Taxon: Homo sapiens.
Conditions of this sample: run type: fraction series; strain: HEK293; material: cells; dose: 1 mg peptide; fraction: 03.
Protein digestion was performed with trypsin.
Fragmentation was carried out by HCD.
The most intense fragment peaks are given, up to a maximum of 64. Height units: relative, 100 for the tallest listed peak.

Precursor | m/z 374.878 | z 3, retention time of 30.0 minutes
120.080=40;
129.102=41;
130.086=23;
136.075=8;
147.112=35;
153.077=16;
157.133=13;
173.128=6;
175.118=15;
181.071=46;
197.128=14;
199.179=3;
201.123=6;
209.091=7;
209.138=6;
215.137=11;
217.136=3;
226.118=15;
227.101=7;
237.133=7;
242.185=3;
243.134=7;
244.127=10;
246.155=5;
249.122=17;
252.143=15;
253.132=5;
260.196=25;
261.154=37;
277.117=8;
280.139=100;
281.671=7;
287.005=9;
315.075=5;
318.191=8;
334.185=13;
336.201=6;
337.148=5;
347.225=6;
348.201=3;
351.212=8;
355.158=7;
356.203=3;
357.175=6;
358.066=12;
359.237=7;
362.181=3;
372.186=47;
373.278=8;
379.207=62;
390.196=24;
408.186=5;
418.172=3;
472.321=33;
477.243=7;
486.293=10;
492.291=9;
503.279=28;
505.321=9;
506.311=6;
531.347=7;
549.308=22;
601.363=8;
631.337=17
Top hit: [Carbamyl]-HVVLGAIENK
Est. probability: 99%
Also possible: n/a
Modifications: carbamylation on the N-terminus; Explained intensity: 58%; Protein: N-alpha-acetyltransferase 10 (NAA10, P41227); Location: 170-179; Organism: Homo sapiens
Ions assigned:
147.112 y1
261.154 y2
390.196 y3
503.279 y4
252.143 y4 2+
631.337 y6
181.071 b1
280.139 b2
379.207 b3
492.291 b4
549.308 b5
129.102 y1-H2O
130.086 y1-NH3
244.127 y2-NH3
372.186 y3-H2O
153.077 a1
351.212 a3
215.137 int. IE-CO
243.134 int. IE
357.175 int. IEN